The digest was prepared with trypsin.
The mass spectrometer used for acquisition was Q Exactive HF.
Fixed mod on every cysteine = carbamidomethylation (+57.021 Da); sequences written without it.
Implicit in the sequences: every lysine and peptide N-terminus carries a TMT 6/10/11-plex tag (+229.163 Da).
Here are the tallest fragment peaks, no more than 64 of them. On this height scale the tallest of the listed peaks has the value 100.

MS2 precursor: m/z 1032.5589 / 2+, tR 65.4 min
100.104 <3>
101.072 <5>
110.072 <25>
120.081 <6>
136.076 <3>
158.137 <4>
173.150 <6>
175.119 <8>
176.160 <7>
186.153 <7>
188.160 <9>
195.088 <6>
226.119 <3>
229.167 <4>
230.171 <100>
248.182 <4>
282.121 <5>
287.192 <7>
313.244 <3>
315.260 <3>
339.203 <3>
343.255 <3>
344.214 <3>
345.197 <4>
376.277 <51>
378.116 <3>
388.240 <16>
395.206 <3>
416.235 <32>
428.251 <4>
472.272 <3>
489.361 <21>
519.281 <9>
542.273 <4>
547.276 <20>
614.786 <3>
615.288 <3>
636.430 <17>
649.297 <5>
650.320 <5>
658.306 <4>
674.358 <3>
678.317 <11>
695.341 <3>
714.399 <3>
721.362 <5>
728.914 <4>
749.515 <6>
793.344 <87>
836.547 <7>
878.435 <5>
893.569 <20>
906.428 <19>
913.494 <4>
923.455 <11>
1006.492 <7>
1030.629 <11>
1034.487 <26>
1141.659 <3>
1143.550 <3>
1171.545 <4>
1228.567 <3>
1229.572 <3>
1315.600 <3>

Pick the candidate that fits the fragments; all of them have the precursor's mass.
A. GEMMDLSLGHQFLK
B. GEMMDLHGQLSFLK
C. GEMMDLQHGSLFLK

C
Compare the matched b and y ions: 9 for A, 12 for B and 19 for C.

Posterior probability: 0.99
What each peak is: 376.277 y1 +K, 489.361 y2 +L, 636.430 y3 +F, 749.515 y4 +L, 836.547 y5 +S, 893.569 y6 +G, 1030.629 y7 +H, 287.192 b1 +G, 416.235 b2 +E, 547.276 b3 +M, 678.317 b4 +M, 793.344 b5 +D, 906.428 b6 +L, 1034.487 b7 +Q, 1171.545 b8 +H, 1228.567 b9 +G, 614.786 b9²⁺, 1315.600 b10 +S, 658.306 b10²⁺, 1141.659 y8-NH3, 649.297 b10-H2O²⁺, 388.240 a2, 519.281 a3, 650.320 a4, 878.435 a6, 1006.492 a7, 1143.550 a8, 195.088 HG internal, 282.121 HGS internal, 378.116 MMD internal, 395.206 HGSL internal, 101.072 imm. Q, 110.072 imm. H, 120.081 imm. F, 230.171 cleaved tag, 615.288 b9²⁺ isotope, 1229.572 b9 isotope